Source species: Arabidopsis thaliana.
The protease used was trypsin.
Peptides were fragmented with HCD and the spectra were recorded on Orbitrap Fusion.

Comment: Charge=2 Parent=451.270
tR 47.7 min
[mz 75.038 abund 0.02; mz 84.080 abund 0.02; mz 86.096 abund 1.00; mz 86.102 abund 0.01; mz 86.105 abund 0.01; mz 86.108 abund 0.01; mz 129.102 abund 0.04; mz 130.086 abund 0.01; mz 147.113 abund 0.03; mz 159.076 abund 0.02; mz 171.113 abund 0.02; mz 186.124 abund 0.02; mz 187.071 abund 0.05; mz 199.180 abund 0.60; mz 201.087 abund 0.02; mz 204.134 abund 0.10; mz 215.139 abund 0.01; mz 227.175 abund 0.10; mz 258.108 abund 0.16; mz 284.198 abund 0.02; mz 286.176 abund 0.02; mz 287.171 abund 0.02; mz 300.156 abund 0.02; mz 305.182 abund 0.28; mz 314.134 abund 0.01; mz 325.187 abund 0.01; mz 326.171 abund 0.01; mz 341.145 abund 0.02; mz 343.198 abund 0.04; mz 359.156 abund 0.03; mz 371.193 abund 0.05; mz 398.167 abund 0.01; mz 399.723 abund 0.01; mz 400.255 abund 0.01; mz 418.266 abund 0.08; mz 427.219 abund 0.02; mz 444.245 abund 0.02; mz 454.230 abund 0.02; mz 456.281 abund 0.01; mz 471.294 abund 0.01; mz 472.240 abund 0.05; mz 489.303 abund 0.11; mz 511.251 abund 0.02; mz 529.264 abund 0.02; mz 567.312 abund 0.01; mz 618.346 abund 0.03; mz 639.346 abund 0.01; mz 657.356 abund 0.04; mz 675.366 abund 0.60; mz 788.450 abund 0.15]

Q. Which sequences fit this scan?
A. {"LLGEALTGK": "secure, 99%"}

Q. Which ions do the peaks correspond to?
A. 84.08 [imm(K-NH3)], 86.10 [imm(L/I)], 129.10 [y1-H2O], 130.09 [y1-NH3], 147.11 [y1], 159.08 [internal TG], 171.11 [internal LG], 186.12 [y2-H2O], 187.07 [internal GE], 199.18 [a2], 201.09 [internal EA], 204.13 [y2], 215.14 [internal LT], 227.18 [b2], 258.11 [internal GEA], 284.20 [b3], 286.18 [internal ALT], 287.17 [y3-H2O], 300.16 [internal LGE], 305.18 [y3], 343.20 [internal ALTG], 371.19 [internal LGEA], 400.26 [y4-H2O], 418.27 [y4], 471.29 [y5-H2O], 489.30 [y5], 618.35 [y6], 657.36 [y7-H2O], 675.37 [y7], 788.45 [y8]

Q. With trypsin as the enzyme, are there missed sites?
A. None present.

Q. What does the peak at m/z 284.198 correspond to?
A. m/z 284.198 = b3; the first 3 residues (LLG), charge 1+.

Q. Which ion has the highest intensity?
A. m/z: 86.096 | Ion: imm(L/I) | Description: the immonium ion of leucine or isoleucine

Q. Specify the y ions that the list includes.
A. y1, y2, y3, y4, y5, y6, y7 and y8.